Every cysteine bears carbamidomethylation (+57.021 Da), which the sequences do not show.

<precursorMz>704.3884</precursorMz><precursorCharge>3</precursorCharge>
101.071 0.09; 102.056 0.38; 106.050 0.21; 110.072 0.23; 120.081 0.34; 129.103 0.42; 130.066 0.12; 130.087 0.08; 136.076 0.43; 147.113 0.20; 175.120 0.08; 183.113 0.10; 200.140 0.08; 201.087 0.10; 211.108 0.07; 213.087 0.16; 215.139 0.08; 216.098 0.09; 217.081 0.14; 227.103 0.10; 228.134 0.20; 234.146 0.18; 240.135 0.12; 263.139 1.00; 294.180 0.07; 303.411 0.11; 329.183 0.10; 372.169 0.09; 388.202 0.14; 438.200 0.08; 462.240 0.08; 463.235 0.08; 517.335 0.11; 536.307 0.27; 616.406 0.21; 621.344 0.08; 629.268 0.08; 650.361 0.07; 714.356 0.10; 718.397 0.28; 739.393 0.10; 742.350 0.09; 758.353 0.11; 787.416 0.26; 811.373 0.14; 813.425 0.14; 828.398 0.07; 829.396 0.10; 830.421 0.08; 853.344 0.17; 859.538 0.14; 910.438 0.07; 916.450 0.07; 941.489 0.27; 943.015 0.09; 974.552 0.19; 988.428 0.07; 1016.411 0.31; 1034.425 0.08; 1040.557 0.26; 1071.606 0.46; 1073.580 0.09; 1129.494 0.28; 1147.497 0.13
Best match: LNTLAHYQVPDGSVVALVSK 0.99
Elemental formula: C95H155N25O29; Mass error: +0.5 ppm; Cleavages seen: 12 of 19; Organism: Homo sapiens; Order not fixed by the main ion series: L1-N2, L4-H6, G12-V14, A16-V18
Peaks accounted for: 101.071 Imm-Q, 110.072 Imm-H, 129.103 y1-H2O, 130.087 y1-NH3, 136.076 Imm-Y, 147.113 y1, 200.140 a2, 211.108 b2-NH3, 215.139 y4-NH3++, 228.134 b2, 234.146 y2, 329.183 b3, 372.169 int. AHY, 462.240 b8-H2O++, 517.335 y5, 536.307 y11++, 616.406 y6, 650.361 b6, 813.425 b7, 859.538 y9, 941.489 b8, 974.552 y10, 1040.557 b9, 1071.606 y11

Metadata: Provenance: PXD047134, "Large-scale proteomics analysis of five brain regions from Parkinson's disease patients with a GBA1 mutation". The sample originates from Homo sapiens. Tissue lysed in 5% SDS, S-Trap digestion with trypsin, nanoUPLC C18 (T3 HSS) 150 min gradient, Q Exactive HFX, data-dependent acquisition Top20. Sample conditions: material: brain tissue; clinical group: idiopathic Parkinson's disease. Digested with trypsin. Fragmentation by HCD.